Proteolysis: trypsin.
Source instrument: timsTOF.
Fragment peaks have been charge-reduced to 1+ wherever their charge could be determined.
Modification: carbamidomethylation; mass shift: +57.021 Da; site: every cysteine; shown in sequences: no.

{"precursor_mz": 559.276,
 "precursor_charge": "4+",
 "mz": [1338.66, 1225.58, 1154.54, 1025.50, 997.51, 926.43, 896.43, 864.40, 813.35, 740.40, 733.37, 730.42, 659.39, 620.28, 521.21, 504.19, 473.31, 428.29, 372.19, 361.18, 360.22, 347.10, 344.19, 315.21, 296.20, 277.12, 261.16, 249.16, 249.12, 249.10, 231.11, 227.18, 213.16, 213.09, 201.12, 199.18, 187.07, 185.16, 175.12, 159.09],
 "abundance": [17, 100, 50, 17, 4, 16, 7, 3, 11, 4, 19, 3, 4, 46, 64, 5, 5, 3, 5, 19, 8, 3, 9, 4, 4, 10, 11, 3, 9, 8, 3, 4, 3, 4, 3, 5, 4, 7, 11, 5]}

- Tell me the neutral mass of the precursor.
  In daltons, 2233.075, from (m/z − 1.00728) × 4.

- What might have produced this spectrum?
  1. [Gln->pyro-Glu]-QHLCGPHLVEALYLVCGER - 99%

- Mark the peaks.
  {"y1": 175.12, "internal-LV-CO": 185.16, "internal-GE": 187.07, "internal-LV": 213.16, "b2": 249.10, "internal-CGE": 347.10, "y3": 361.18, "y4-NH3": 504.19, "y4": 521.21, "y5": 620.28, "y6": 733.37, "b7": 813.35, "y7": 896.43, "b8": 926.43, "a9": 997.51, "b9": 1025.50, "b10": 1154.54, "b11": 1225.58, "b12": 1338.66}

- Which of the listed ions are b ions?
  b2, b7, b8, b9, b10, b11 and b12.

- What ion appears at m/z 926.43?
  It is b8 at m/z 926.43: the first 8 residues (QHLCGPHL), charge 1+.

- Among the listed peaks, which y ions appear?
  y1, y3, y4, y5, y6 and y7.

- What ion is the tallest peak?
  The peak at m/z 1225.58 is b11: the first 11 residues (QHLCGPHLVEA), charge 1+.